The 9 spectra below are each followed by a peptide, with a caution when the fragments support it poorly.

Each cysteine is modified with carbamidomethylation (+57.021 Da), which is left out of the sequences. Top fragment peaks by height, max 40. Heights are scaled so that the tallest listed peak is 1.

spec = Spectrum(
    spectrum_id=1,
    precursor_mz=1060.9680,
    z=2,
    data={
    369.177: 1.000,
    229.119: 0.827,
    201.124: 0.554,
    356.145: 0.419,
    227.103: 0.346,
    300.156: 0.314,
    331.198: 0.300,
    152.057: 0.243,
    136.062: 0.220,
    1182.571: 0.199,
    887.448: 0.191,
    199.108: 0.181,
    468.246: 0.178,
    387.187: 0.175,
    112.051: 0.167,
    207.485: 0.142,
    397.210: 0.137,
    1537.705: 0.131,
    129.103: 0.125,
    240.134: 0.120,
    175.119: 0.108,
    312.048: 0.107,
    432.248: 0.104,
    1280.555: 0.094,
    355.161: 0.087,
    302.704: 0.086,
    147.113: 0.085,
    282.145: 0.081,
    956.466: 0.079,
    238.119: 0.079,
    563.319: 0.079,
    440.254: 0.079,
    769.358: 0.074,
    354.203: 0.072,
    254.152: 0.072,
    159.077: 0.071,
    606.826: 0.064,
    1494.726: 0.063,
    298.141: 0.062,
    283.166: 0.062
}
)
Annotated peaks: 129.10 = y1-H2O; 147.11 = y1; 159.08 = int AS; 199.11 = int PT; 201.12 = a2; 227.10 = int PE; 229.12 = b2; 282.15 = b3-H2O; 300.16 = b3; 331.20 = y3; 356.15 = int PEE; 369.18 = b4-H2O; 387.19 = b4; 432.25 = y4; 468.25 = b5-H2O; 769.36 = y14-H3PO4++; 887.45 = y8; 956.47 = y9-H3PO4; 1182.57 = y11-H3PO4; 1537.71 = y14-H3PO4
Ranked matches:
  DLASVPEEPES[+79.9663]PTEQTPSK (confidence 0.98)
Theoretical neutral mass: 2119.9198 Da; Share of listed intensity explained: 72%; Organism: Neurospora crassa; Residues whose order the peaks leave open: D1-L2, V5-S11, P12-Q15, P17-S18

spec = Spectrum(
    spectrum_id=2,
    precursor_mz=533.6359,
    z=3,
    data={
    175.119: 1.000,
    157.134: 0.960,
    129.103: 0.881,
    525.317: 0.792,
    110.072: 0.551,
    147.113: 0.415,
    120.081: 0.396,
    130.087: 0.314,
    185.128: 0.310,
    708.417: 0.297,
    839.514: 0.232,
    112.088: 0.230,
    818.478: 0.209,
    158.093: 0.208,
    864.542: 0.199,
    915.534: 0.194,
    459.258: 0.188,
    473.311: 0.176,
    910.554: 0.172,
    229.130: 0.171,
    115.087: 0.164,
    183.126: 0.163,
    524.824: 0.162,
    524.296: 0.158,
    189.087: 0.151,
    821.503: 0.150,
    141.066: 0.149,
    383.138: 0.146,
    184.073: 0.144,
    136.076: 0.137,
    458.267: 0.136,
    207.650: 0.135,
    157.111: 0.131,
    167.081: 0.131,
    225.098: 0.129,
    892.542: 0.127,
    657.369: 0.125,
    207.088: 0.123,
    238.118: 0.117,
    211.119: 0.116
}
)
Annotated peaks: 129.10 = y1-H2O; 130.09 = y1-NH3; 147.11 = y1; 459.26 = y4
Ranked matches:
  KIT[+79.9663]PILPPSIPQSK (confidence 0.35)
  KITPILPPS[+79.9663]IPQSK (confidence 0.25)
  something unlisted (confidence 0.40)

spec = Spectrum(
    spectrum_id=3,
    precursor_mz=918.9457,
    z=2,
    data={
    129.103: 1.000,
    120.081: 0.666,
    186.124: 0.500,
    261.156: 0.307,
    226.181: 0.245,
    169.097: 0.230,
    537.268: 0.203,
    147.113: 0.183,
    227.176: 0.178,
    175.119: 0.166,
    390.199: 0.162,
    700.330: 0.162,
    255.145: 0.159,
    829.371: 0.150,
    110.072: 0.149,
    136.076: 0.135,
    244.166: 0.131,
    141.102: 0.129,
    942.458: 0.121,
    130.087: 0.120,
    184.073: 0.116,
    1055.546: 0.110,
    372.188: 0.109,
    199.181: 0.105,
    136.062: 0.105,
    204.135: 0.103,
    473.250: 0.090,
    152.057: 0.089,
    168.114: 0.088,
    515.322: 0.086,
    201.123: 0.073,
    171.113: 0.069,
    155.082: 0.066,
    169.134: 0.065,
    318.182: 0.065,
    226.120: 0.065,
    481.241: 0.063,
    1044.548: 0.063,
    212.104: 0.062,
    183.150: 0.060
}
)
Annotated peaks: 120.08 = F immonium; 129.10 = y1-H2O; 130.09 = y1-NH3; 136.08 = Y immonium; 147.11 = y1; 168.11 = b2-H2O; 169.10 = b2-NH3; 186.12 = b2; 199.18 = int LL-CO; 204.14 = y2; 227.18 = int LL; 255.15 = b3-H2O; 261.16 = y3; 372.19 = y4-H2O; 390.20 = y4; 537.27 = y5; 700.33 = y6; 829.37 = y7; 942.46 = y8; 1055.55 = y9
Ranked matches:
  GKSQTS[+79.9663]LLIEYFEGGK (confidence 0.40)
  GKS[+79.9663]QTSLLIEYFEGGK (confidence 0.40)
  GKSQT[+79.9663]SLLIEYFEGGK (confidence 0.20)
Organism: Neurospora crassa

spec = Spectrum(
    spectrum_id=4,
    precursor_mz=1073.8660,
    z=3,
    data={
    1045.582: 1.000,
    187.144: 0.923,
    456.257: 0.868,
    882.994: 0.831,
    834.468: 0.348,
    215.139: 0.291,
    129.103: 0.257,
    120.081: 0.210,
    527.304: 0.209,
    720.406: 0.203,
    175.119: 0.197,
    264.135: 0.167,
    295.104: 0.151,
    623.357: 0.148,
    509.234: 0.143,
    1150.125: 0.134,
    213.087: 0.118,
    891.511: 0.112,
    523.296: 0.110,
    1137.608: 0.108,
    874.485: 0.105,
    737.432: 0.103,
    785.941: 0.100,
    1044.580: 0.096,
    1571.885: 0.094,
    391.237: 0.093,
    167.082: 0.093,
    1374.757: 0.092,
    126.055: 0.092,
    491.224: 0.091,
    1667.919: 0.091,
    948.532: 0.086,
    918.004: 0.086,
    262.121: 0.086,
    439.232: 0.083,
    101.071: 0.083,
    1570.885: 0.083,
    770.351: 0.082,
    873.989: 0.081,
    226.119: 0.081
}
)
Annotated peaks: 120.08 = F immonium; 175.12 = y1; 187.14 = a2; 213.09 = int PD; 215.14 = b2; 262.12 = int FN; 391.24 = int PPPV; 439.23 = y4-NH3; 456.26 = y4; 523.30 = y11++; 527.30 = y5; 623.36 = y6-NH3; 720.41 = y7-NH3; 737.43 = y7; 785.94 = y16++; 834.47 = y17++; 873.99 = y18-H2O++; 874.49 = y9-NH3; 882.99 = y18++; 891.51 = y9; 948.53 = y10; 1045.58 = y11; 1374.76 = y14; 1570.89 = y16; 1571.89 = y16 isotope; 1667.92 = y17
Ranked matches:
  TLGNGTFNPDLGTS[+79.9663]PPPVSNKPGPGPIAPPSR (confidence 0.65)
  TLGNGT[+79.9663]FNPDLGTSPPPVSNKPGPGPIAPPSR (confidence 0.10)
  TLGNGTFNPDLGT[+79.9663]SPPPVSNKPGPGPIAPPSR (confidence 0.10)
Organism: Neurospora crassa

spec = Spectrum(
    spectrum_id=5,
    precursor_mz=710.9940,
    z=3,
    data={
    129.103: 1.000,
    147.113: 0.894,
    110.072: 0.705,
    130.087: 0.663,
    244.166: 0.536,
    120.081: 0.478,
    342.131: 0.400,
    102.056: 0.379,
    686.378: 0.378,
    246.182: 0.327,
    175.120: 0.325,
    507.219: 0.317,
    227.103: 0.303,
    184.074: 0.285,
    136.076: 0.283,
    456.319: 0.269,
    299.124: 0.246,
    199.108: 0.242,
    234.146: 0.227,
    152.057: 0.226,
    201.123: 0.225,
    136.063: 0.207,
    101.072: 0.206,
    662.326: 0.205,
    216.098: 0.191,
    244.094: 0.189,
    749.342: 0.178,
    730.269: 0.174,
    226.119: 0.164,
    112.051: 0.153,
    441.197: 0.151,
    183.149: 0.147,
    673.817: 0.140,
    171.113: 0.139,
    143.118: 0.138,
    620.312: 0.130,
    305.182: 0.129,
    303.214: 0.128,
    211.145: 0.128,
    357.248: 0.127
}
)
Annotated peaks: 101.07 = Q immonium; 102.06 = E immonium; 129.10 = y1-H2O; 130.09 = y1-NH3; 136.08 = Y immonium; 147.11 = y1; 244.17 = y2; 357.25 = y3; 456.32 = y4; 730.27 = b7-H2O
Ranked matches:
  MSEGEVDVAAVS[+79.9663]QYEVLPK (confidence 0.45)
  MS[+79.9663]EGEVDVAAVSQYEVLPK (confidence 0.10)
  something unlisted (confidence 0.45)

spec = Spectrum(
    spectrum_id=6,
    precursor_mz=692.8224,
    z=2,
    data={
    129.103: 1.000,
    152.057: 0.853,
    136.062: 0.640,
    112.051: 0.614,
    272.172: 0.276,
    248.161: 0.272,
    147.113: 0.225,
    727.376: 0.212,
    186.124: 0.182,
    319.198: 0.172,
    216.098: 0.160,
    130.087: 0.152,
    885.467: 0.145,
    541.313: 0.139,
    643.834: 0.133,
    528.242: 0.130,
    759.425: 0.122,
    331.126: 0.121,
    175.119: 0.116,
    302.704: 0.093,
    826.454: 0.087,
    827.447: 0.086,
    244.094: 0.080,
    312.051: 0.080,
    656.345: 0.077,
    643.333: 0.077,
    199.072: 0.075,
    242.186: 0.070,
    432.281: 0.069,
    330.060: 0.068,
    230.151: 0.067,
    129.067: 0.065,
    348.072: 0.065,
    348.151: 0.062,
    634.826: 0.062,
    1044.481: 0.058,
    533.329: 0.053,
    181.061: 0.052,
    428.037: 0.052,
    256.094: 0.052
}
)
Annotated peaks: 129.10 = y1-H2O; 130.09 = y1-NH3; 147.11 = y1; 199.07 = b2-H2O; 230.15 = y2-H2O; 248.16 = y2; 256.09 = b3-H2O; 319.20 = y3; 432.28 = y4; 528.24 = b6-H3PO4; 533.33 = y5; 643.83 = prec-H3PO4++; 759.43 = y7; 885.47 = y9-H3PO4
Ranked matches:
  [+42.0106]-SSGKGS[+79.9663]PETLATK (confidence 0.95)
Theoretical neutral mass: 1383.6283 Da; Share of listed intensity explained: 37%; Organism: Neurospora crassa; Residues whose order the peaks leave open: S1-S6, P7-E8

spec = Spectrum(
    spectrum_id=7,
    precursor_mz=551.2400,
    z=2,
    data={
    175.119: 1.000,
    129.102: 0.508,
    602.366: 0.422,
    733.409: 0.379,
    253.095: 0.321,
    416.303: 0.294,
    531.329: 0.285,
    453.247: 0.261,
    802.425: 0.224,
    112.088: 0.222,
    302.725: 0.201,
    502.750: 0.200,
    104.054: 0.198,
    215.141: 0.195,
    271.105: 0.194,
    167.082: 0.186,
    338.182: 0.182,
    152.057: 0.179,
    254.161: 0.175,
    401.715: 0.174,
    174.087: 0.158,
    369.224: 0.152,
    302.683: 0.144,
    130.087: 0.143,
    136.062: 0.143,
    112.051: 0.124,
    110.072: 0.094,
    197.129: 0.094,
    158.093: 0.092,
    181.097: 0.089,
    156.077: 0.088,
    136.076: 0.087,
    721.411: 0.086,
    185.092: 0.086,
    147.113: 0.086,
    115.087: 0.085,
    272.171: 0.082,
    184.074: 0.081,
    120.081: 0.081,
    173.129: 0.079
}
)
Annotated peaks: 104.05 = M immonium; 112.09 = R-NH3 immonium; 158.09 = y1-NH3; 174.09 = a2; 175.12 = y1; 184.07 = b2-H2O; 271.11 = b3-H3PO4; 401.72 = y7-H3PO4++; 416.30 = y3; 531.33 = y4; 602.37 = y5; 733.41 = y6; 802.43 = y7-H3PO4
Ranked matches:
  NSS[+79.9663]MADLKR (confidence 0.90)
  NS[+79.9663]SMADLKR (confidence 0.10)
Theoretical neutral mass: 1100.4686 Da; Share of listed intensity explained: 47%; Organism: Neurospora crassa; Residues whose order the peaks leave open: N1-S3, L7-K8

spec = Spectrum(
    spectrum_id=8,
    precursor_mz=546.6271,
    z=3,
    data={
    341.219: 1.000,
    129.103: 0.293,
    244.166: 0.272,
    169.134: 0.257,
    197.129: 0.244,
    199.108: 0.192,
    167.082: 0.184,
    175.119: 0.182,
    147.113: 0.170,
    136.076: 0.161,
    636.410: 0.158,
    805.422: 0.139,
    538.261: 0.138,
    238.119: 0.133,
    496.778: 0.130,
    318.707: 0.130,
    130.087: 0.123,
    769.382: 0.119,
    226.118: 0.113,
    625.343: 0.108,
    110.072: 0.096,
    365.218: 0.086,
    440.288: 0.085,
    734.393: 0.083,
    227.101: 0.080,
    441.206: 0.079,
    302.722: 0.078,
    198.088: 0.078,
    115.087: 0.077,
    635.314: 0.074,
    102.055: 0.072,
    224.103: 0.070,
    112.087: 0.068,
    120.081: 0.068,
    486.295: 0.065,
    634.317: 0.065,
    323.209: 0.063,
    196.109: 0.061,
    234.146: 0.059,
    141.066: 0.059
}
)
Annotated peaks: 129.10 = y1-H2O; 130.09 = y1-NH3; 147.11 = y1; 169.13 = int PV-CO; 197.13 = int PV; 244.17 = y2; 318.71 = y6++; 323.21 = y3-H2O; 341.22 = y3; 365.22 = int PPVA; 440.29 = y4; 441.21 = b5-H3PO4; 538.26 = b6-H3PO4; 635.31 = b7-H3PO4; 636.41 = y6; 805.42 = b9-H3PO4
Ranked matches:
  AGTQT[+79.9663]PPVAVPVVPPK (confidence 0.95)
  AGT[+79.9663]QTPPVAVPVVPPK (confidence 0.05)
Theoretical neutral mass: 1636.8590 Da; Share of listed intensity explained: 58%; Organism: Neurospora crassa; Residues whose order the peaks leave open: A1-V10, P11-V12

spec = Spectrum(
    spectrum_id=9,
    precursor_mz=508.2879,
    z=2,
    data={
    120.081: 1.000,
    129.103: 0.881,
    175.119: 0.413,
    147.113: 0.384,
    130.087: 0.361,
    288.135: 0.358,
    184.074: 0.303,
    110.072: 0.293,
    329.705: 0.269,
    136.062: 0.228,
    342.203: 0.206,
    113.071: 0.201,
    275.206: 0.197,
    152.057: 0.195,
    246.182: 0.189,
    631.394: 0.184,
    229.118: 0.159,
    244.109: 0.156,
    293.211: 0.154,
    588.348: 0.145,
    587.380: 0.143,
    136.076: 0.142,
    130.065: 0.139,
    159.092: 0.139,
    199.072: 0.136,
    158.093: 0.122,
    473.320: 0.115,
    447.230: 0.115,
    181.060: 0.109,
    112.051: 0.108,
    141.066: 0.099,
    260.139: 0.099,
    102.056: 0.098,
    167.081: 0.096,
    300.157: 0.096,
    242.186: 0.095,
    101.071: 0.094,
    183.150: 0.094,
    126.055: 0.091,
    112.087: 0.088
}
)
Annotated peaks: 102.06 = a1; 129.10 = y1-H2O; 130.09 = y1-NH3; 147.11 = y1; 246.18 = y2; 587.38 = y5
Ranked matches:
  EDALDLIVK (confidence 0.90)
Theoretical neutral mass: 1014.5597 Da; Share of listed intensity explained: 24%; Organism: Neurospora crassa; Residues whose order the peaks leave open: E1-L4, D5-I7

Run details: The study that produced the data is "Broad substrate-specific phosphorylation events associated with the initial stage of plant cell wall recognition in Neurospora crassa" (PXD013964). The biological source of the sample is Neurospora crassa. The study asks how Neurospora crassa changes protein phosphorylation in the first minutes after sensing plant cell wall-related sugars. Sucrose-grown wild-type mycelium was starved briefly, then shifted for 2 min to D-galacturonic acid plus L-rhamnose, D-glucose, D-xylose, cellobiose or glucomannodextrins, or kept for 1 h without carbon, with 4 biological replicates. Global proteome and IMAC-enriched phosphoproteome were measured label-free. Proteins were cut into peptides with trypsin. Instrument = Q Exactive.